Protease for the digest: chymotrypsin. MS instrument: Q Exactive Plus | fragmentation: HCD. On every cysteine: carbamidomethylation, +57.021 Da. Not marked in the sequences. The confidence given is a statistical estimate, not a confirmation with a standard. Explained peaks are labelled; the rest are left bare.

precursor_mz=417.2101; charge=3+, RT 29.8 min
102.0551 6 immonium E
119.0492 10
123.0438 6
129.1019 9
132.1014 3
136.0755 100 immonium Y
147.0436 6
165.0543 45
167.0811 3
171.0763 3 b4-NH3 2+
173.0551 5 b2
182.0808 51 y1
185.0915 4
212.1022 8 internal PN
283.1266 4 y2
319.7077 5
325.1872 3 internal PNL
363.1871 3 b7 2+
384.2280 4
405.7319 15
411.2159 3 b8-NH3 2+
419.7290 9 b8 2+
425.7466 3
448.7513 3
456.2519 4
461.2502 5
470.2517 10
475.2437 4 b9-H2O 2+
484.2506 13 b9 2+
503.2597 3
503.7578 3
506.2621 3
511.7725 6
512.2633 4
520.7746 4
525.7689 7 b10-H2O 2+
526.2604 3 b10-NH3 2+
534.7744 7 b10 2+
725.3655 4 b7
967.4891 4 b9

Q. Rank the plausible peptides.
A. GN[Deamidated]GKRPNLETY, probability 0.95

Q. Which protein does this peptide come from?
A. Ganglioside-induced differentiation-associated protein 1 (GDAP1, Q8TB36), residues 269 to 279.

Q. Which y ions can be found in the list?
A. y1 and y2.